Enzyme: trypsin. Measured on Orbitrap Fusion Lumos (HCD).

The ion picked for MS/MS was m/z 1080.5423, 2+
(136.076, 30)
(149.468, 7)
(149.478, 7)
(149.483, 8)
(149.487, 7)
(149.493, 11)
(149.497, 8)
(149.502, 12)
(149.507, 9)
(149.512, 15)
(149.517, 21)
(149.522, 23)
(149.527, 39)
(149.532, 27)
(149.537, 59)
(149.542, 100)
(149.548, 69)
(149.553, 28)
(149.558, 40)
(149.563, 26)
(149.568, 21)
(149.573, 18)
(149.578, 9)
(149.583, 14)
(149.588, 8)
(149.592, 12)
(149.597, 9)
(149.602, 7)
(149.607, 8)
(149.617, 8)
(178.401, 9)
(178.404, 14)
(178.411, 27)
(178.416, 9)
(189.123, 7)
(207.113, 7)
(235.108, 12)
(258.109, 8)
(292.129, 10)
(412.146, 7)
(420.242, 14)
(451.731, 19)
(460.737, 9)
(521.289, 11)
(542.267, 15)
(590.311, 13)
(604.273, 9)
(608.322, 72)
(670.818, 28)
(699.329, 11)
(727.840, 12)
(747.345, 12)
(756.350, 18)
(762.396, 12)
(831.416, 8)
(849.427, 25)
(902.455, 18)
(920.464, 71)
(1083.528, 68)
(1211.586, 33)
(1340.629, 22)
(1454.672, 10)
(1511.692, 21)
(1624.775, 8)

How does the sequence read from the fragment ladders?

The precursor is at m/z 1080.5423, its charge is 2+, and its neutral mass is 2159.070 Da.

With a proton (1.007) as the starting point, the b ladder from the N-terminus reads:
b1 420.242: +419.235 = D with the terminal +304.21
b2 521.289: +101.047 = T
b3 608.322: +87.033 = S
b5 762.396: +154.074 = a gap that may be G + P (this step gives no order)
b6 849.427: +87.031 = S
b7 920.464: +71.037 = A
b8 1083.528: +163.064 = Y
b9 1211.586: +128.058 = Q
b10 1340.629: +129.043 = E
b(n) 1454.672: +114.043 = a mass that would fit N, or G + G
b(n) 1511.692: +57.020 = G
b(n) 1624.775: +113.083 = L/I
From the final b ion to the whole peptide (MH+ minus water): 517.29 = a gap that this step does not resolve

Combined: (+304.21)-DTS<154.074>SAYQE<114.043>GL<517.29>. These steps give only the mass of each gap. Leu and Ile weigh the same, so both are written L.

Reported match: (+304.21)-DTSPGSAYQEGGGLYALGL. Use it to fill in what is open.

- PG: calculated 154.074, observed 154.074
- GG: calculated 114.043, observed 114.043
- YALGL: calculated 517.290, observed 517.29
Total: 2159.071 Da calculated, 2159.070 Da from the precursor.

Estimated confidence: 99%
Matched peaks:
608.322,b3
920.464,b7
1083.528,b8
1211.586,b9
136.076,immonium Y
849.427,b6
1340.629,b10
1511.692,b13
902.455,b7-H2O
420.242,b1
590.311,b3-H2O
762.396,b5
521.289,b2
1454.672,b12
604.273,int PGSAYQ
1624.775,b14
831.416,b6-H2O
189.123,y2